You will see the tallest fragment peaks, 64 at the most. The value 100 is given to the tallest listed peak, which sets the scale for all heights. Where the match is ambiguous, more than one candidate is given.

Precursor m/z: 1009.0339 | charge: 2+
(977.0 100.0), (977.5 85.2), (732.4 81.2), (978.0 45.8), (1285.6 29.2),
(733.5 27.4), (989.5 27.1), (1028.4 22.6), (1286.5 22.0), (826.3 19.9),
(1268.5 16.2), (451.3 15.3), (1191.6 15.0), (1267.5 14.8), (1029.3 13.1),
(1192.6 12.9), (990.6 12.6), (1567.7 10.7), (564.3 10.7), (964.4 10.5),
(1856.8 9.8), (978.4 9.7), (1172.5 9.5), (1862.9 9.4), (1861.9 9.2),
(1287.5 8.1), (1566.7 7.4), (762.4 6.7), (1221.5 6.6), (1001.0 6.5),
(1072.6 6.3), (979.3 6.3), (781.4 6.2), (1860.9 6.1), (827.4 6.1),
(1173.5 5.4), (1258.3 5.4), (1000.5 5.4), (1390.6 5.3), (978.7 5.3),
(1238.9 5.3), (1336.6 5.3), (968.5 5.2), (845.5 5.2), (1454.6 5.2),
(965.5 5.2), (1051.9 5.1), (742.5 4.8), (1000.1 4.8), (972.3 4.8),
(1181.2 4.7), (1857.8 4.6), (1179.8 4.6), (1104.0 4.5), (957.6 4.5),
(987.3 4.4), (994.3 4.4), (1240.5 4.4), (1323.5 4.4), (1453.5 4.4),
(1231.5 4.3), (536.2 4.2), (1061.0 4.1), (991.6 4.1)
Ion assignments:
- 732.4: y4
- 1285.6: b9
- 733.5: y4 isotope
- 989.5: y7
- 1028.4: b6
- 1286.5: b9 isotope
- 826.3: b4
- 1268.5: b9-NH3
- 451.3: y1
- 1191.6: y9
- 1267.5: b9-H2O
- 1029.3: b6 isotope
- 1192.6: y9 isotope
- 990.6: y7 isotope
- 564.3: b2 or y2
- 1172.5: b8
- 1566.7: b12
- 827.4: b4 isotope
- 1173.5: b8 isotope
- 845.5: y5
- 1000.1: prec-H2O^2+
- 536.2: a2
Potential peptides:
1. (+304.21)-C(+57.02)VM(+15.99)DSDGSIPALK(+304.21) (0.99)
Mods: a TMTpro tag on the N-terminus, carbamidomethylation on C1, oxidation on M3 and a TMTpro tag on K13
Formula: C73[13C]14H147N17[15N]4O28S2
Precursor error: +0.8 ppm
Explained intensity: 45%
Backbone bonds with an ion: 5 of 12
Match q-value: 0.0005
Protein's organism: Macaca mulatta
Neutral mass: 2016.053 Da
Stretches of unproven order: C1-D4, S5-D6, G7-S8, P10-L12

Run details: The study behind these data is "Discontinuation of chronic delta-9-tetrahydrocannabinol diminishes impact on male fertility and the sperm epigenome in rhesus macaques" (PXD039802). The analysed material came from Macaca mulatta. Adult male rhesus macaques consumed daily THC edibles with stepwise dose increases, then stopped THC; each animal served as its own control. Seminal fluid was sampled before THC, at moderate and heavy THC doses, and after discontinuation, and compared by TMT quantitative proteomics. Sample conditions: run type: fraction series; material: seminal fluid; mixed conditions: pre-THC, moderate THC, heavy THC and post-discontinuation samples plus pooled reference. The digestion used trypsin. Data were collected on Orbitrap Fusion. Fragment m/z values are accurate only to about 0.5.